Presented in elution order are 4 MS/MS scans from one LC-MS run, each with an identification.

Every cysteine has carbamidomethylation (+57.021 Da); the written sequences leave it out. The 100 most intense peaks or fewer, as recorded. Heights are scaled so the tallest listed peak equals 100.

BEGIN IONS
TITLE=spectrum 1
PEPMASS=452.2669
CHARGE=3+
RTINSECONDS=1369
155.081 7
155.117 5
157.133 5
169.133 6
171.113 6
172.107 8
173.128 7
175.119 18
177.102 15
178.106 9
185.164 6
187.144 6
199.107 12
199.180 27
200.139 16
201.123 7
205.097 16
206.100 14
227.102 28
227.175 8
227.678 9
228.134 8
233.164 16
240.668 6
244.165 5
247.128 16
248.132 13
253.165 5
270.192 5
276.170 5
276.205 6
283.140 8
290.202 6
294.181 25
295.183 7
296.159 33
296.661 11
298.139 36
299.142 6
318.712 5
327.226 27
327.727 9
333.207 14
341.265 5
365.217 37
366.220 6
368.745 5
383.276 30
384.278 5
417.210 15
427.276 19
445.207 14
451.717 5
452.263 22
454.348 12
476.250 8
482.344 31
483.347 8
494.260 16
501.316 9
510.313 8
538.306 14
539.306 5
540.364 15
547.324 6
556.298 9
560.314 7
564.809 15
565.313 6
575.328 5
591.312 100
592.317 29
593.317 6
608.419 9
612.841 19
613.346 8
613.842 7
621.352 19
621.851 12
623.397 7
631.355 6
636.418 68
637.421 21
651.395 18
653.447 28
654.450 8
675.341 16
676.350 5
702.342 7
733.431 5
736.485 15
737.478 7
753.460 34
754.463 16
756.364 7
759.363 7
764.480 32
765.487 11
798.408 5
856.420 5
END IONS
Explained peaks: 155.081 internal PG, 199.107 internal PE-CO, 199.180 a2, 227.102 internal PE, 227.175 b2, 233.164 b4-NH3++, 270.192 internal LR, 276.170 y2-H2O, 283.140 internal PGQ, 290.202 b5++, 294.181 y2, 295.183 y2 M+1, 296.159 y5++, 296.661 y5++ M+1, 298.139 internal PEA, 299.142 internal PEA M+1, 318.712 b6++, 365.217 y3, 366.220 y3 M+1, 383.276 b3, 384.278 b3 M+1, 445.207 internal PEAF, 452.263 parent+++, 454.348 a4, 476.250 y4-H2O, 482.344 b4, 483.347 b4 M+1, 494.260 y4, 556.298 y10-NH3++, 564.809 y10++, 565.313 y10++ M+1, 591.312 y5, 592.317 y5 M+1, 593.317 y5 M+2, 608.419 a6, 612.841 y11-NH3++, 613.346 y11-NH3++ M+1, 621.352 y11++, 621.851 y11++ M+1, 636.418 b6, 637.421 b6 M+1, 702.342 y6-NH3, 736.485 a7, 759.363 y7-NH3, 764.480 b7, 765.487 b7 M+1, 856.420 y8-NH3
Assignment: LLRVPGQPEAFK, high
Explained intensity: 60%

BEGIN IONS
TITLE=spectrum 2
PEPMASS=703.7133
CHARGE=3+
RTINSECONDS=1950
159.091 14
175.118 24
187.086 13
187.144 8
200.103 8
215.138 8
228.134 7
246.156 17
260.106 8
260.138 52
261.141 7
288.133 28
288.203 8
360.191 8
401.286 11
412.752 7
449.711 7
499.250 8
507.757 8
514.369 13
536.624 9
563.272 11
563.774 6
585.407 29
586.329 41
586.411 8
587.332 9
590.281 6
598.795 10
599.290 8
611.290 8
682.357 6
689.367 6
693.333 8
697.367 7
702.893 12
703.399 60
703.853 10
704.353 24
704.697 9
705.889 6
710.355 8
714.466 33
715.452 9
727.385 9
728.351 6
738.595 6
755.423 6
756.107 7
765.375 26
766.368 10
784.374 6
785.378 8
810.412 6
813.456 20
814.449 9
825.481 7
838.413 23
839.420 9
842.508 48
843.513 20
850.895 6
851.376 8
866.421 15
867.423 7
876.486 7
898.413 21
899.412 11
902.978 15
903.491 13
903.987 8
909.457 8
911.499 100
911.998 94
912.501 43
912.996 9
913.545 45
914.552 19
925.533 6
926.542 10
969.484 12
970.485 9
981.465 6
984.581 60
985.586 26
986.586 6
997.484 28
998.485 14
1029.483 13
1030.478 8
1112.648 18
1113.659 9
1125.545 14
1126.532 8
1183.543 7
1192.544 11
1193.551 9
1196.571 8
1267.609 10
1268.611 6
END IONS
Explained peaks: 159.091 immonium W, 175.118 y1, 200.103 internal QA, 228.134 internal VQ, 260.138 a2, 261.141 a2 M+1, 288.133 b2, 288.203 y2, 401.286 y3, 412.752 y7-H2O++, 449.711 b8++, 499.250 b9++, 514.369 y4, 563.272 b10++, 563.774 b10++ M+1, 585.407 y5, 586.411 y5 M+1, 590.281 b11-NH3++, 598.795 b11++, 766.368 b7-H2O, 784.374 b7, 825.481 y7-NH3, 842.508 y7, 843.513 y7 M+1, 898.413 b8, 899.412 b8 M+1, 902.978 y17-NH3++, 911.499 y17++, 911.998 y17++ M+1, 912.501 y17++ M+2, 912.996 y17++ M+3, 913.545 y8, 914.552 y8 M+1, 969.484 a9, 970.485 a9 M+1, 984.581 y9, 985.586 y9 M+1, 986.586 y9 M+2, 997.484 b9, 998.485 b9 M+1, 1112.648 y10, 1113.659 y10 M+1, 1125.545 b10, 1196.571 b11, 1267.609 b12, 1268.611 b12 M+1
Assignment: TWGGRPENVQAAQEALLIR, high
Explained intensity: 60%

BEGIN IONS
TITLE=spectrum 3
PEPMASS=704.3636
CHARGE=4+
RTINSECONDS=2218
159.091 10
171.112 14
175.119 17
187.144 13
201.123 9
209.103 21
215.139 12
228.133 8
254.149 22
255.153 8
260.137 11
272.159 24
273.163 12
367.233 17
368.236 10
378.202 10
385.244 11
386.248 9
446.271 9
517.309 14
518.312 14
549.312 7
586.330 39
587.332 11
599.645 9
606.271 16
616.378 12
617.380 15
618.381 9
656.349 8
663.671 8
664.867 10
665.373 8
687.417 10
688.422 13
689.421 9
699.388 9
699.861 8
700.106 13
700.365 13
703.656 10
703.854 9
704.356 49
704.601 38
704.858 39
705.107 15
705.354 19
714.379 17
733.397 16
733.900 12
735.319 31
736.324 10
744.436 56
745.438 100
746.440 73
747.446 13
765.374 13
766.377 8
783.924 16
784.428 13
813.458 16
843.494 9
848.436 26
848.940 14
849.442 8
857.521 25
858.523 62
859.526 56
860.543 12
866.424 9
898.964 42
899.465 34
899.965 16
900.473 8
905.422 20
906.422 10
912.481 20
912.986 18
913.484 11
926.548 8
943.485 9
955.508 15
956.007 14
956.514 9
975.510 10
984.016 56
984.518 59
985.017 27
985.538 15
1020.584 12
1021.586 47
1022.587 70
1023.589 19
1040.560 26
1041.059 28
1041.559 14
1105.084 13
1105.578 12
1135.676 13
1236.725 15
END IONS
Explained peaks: 159.091 immonium W, 175.119 y1, 209.103 b2, 254.149 internal GLT-H2O, 255.153 internal GLT-H2O M+1, 272.159 internal GLT, 385.244 internal LGLT, 599.645 y15+++, 606.271 b6, 656.349 y17+++, 664.867 y11++, 665.373 y11++ M+1, 699.861 parent-H2O++++, 700.106 parent-NH3++++, 733.397 y12++, 733.900 y12++ M+1, 735.319 b7, 736.324 b7 M+1, 783.924 y13++, 784.428 y13++ M+1, 848.436 y14++, 848.940 y14++ M+1, 849.442 y14++ M+2, 898.964 y15++, 899.465 y15++ M+1, 899.965 y15++ M+2, 900.473 y15++ M+3, 905.422 b9, 906.422 b9 M+1, 955.508 y16++, 956.007 y16++ M+1, 956.514 y16++ M+2, 975.510 y17-NH3++, 984.016 y17++, 984.518 y17++ M+1, 985.017 y17++ M+2, 1040.560 y18++, 1041.059 y18++ M+1, 1041.559 y18++ M+2, 1105.084 y19++, 1105.578 y19++ M+1
Assignment: HAGGPWELGLTETHQTLIENGLRER, high
Explained intensity: 38%

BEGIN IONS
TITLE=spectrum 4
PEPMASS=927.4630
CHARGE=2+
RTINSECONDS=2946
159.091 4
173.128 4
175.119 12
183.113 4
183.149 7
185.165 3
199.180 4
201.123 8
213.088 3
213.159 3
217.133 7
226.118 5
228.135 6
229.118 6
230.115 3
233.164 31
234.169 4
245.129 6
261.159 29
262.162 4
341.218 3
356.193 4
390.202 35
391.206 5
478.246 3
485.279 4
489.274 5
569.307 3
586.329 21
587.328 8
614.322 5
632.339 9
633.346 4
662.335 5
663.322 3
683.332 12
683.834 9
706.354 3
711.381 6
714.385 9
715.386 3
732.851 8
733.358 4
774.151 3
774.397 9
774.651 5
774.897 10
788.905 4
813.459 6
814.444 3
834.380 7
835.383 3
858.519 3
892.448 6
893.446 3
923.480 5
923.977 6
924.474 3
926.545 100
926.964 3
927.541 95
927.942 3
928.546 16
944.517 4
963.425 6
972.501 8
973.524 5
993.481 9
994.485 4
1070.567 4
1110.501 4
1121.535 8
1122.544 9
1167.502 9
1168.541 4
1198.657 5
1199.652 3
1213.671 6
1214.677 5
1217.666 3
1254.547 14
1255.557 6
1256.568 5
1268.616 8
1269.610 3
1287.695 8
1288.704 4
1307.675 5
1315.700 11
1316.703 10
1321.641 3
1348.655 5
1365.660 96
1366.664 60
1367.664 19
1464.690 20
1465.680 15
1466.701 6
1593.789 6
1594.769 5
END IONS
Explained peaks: 159.091 immonium W, 175.119 y1, 201.123 internal EV-CO, 217.133 internal PF-CO, 229.118 internal EV, 230.115 internal GAT, 233.164 a2, 234.169 a2 M+1, 245.129 internal PF, 261.159 b2, 262.162 b2 M+1, 390.202 b3, 391.206 b3 M+1, 478.246 y4, 489.274 b4, 586.329 b5, 587.328 b5 M+1, 683.332 y12++, 683.834 y12++ M+1, 706.354 y6, 892.448 y7, 893.446 y7 M+1, 993.481 y8, 994.485 y8 M+1, 1121.535 y10, 1122.544 y10 M+1, 1268.616 y11, 1269.610 y11 M+1, 1348.655 y12-NH3, 1365.660 y12, 1366.664 y12 M+1, 1367.664 y12 M+2, 1593.789 y14
Assignment: FIEVPFGATWVEATMR, high
Explained intensity: 44%

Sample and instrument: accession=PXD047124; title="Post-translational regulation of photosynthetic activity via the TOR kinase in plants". Sample origin: Nicotiana benthamiana. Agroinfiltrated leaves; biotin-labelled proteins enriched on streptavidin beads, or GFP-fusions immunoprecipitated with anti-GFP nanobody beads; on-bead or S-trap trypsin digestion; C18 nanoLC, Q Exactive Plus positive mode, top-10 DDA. Sample conditions: material: leaf; treatment: vehicle (DMSO). enzyme=trypsin. Fragmentation used: HCD.